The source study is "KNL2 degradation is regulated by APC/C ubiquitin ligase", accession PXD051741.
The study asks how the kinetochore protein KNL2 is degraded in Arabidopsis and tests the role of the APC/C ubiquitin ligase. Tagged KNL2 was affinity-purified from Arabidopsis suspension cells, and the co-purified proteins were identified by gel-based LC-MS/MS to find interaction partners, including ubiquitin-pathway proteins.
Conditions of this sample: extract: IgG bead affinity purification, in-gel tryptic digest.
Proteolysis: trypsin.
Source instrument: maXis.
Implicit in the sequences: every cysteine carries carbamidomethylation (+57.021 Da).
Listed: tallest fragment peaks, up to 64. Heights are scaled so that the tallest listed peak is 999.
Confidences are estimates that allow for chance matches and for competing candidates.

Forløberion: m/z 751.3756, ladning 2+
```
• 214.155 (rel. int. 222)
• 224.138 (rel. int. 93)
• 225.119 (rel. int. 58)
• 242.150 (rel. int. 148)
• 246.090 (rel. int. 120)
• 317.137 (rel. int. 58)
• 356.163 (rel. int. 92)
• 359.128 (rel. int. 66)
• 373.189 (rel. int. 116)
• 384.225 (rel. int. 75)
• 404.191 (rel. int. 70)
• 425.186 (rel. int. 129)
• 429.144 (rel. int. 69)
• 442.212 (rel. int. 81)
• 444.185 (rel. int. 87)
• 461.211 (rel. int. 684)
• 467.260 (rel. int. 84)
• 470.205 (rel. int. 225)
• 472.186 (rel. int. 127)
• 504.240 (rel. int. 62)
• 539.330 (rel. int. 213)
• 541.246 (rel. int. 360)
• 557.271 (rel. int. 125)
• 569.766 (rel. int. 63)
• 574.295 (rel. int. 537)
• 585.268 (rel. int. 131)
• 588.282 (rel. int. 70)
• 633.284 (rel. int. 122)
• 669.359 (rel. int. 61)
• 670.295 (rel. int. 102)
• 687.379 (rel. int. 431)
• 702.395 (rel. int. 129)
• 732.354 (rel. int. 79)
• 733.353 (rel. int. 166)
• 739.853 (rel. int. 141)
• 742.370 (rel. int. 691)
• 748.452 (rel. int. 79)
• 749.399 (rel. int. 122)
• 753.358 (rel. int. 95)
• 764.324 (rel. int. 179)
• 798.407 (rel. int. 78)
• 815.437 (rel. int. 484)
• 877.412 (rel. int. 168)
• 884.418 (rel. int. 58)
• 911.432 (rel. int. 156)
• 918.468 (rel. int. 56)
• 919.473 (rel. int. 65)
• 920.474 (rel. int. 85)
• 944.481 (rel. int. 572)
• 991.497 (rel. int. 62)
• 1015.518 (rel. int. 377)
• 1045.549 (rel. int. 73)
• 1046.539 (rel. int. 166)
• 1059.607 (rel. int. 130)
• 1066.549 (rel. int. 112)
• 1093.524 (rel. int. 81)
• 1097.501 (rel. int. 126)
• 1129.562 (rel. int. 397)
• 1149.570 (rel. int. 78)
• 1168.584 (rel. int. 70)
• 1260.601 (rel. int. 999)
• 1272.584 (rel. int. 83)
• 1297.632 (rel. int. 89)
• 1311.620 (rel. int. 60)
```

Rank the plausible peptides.
QIMNAEQLLGNDR - high, 99%

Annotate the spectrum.
- y11+, 1260.601
- p-H2O++, 742.370
- y4+, 461.211
- y8+, 944.481
- y5+, 574.295
- y7+, 815.437
- y6+, 687.379
- y10+, 1129.562
- y9+, 1015.518
- b5-NH3+, 541.246
- b4-NH3+, 470.205
- a2+, 214.155
- b8-NH3+, 911.432
- b2+, 242.150
- y5-NH3+, 557.271
- int MN, 246.090
- b3+, 373.189
- b2-H2O+, 224.138
- b3-NH3+, 356.163
- y4-NH3+, 444.185
- y7-NH3+, 798.407
- y3+, 404.191

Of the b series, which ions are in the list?
b2 and b3.